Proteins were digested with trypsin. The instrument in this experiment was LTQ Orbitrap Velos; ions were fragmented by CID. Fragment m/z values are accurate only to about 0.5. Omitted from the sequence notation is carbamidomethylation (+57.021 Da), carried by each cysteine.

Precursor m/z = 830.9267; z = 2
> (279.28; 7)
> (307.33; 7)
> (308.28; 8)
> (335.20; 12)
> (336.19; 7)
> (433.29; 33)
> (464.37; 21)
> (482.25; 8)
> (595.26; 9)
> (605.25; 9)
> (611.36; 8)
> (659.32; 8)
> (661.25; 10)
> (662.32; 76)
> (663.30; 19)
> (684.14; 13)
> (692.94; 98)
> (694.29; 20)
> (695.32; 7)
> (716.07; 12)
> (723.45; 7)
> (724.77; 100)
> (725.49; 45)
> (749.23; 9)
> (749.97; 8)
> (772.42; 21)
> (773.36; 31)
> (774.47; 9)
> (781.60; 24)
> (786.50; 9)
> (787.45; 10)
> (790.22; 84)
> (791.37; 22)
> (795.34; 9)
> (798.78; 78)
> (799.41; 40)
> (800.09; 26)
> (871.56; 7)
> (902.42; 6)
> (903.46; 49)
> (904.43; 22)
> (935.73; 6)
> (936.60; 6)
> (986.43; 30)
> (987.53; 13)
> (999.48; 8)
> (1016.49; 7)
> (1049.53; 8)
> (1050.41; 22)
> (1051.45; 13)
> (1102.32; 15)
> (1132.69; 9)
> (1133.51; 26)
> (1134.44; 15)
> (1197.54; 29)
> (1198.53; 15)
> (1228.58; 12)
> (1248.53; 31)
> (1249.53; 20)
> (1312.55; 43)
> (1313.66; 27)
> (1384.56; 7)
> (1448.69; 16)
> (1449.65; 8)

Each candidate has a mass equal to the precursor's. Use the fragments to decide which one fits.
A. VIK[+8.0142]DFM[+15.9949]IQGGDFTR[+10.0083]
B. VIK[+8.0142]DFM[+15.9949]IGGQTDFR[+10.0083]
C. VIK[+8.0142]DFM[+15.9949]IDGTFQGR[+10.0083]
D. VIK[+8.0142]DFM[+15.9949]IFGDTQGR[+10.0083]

Which one? A, VIK[+8.0142]DFM[+15.9949]IQGGDFTR[+10.0083].

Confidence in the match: 99%
Labelled peaks: 433.29 [y3], 464.37 [b4], 605.25 [y5], 611.36 [b5], 662.32 [y6], 663.30 [y6 isotope], 716.07 [y12-H2O 2+], 724.77 [y12 2+], 772.42 [y13-H2O 2+ or y7-H2O], 773.36 [y7-NH3], 774.47 [y7-NH3 isotope], 781.60 [y13 2+], 790.22 [y7], 791.37 [y7 isotope], 871.56 [b7], 903.46 [y8], 904.43 [y8 isotope], 999.48 [b8], 1050.41 [y9], 1051.45 [y9 isotope], 1197.54 [y10], 1198.53 [y10 isotope], 1228.58 [b11], 1312.55 [y11], 1313.66 [y11 isotope], 1448.69 [y12], 1449.65 [y12 isotope]